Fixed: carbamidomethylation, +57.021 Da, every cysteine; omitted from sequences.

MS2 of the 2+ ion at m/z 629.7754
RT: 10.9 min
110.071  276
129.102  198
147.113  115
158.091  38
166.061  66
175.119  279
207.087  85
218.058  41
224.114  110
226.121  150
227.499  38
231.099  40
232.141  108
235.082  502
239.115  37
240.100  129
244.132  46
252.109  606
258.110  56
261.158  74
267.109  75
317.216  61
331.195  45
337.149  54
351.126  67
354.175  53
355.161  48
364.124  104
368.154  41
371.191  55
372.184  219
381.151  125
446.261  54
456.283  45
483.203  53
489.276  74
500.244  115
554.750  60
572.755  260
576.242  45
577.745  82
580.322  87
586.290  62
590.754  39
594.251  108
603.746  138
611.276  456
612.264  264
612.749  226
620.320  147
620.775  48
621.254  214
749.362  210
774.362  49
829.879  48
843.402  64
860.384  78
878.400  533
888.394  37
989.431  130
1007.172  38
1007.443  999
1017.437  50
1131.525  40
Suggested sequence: NHEEEMNSLR, firm
Modified residues: none
Molecular formula: C49H79N17O20S
Precursor error: -3.6 ppm
Explained intensity: 53%
Protein: Keratin, type I cytoskeletal 14 (KRT14, F1MC11)
Protein positions: 296-305
Organism: Bos taurus
What each peak is: 1007.44: y8, 252.11: b2, 878.40: y7, 235.08: b2-NH3, 175.12: y1, 110.07: Imm-H, 572.76: y9++, 749.36: y6, 620.32: y5, 989.43: y8-H2O, 381.15: b3, 224.11: a2, 364.12: b3-NH3, 860.38: y7-H2O, 267.11: HE internal, 489.28: y4, 620.78: precursor-H2O++, 158.09: y1-NH3, 239.12: HE-CO internal

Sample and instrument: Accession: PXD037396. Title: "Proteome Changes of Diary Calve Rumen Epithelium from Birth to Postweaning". Material from Bos taurus was analysed. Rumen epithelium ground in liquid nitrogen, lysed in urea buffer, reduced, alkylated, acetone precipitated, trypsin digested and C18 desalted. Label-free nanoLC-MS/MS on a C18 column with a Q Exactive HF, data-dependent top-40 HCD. Sample conditions: strain: Holstein; material: rumen epithelium. Proteins were proteolysed with trypsin. Setup: Q Exactive HF, HCD.